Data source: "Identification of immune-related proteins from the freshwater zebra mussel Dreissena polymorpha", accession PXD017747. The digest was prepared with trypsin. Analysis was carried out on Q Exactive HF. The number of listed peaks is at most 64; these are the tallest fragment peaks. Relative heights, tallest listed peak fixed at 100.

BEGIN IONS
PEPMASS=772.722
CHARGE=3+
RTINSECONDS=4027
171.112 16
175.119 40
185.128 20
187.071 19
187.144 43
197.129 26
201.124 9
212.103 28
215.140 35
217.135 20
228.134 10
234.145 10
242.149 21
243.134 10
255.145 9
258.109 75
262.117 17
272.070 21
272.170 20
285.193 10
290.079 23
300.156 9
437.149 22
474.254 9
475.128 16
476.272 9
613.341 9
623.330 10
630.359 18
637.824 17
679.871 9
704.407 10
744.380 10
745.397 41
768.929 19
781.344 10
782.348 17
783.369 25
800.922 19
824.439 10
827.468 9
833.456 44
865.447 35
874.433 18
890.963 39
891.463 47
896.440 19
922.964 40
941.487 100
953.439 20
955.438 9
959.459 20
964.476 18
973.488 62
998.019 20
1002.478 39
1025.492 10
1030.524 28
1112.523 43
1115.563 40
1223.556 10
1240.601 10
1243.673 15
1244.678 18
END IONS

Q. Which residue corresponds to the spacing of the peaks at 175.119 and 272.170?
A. Gap of 97.051 observed, consistent with residue mass 97.053 for proline (P).

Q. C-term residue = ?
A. Residue: arginine (R).

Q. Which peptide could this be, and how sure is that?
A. AGELTDEEIERVM[Oxidation]TIVQNPR [0.99]

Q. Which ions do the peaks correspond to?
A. 175.119 y1; 272.170 y2; 613.341 y5; 827.468 y7; 679.871 y11²⁺; 800.922 y13²⁺; 865.447 y14²⁺; 922.964 y15²⁺; 973.488 y16²⁺; 258.109 b3; 255.145 y2-NH3; 768.929 y13-CH4SO²⁺; 890.963 y15-CH4SO²⁺; 941.487 y16-CH4SO²⁺; 964.476 y16-H2O²⁺; 300.156 GEL internal; 891.463 y15-CH4SO²⁺ iso1

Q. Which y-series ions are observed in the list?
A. y1, y2, y5, y7, y11, y13, y14, y15 and y16.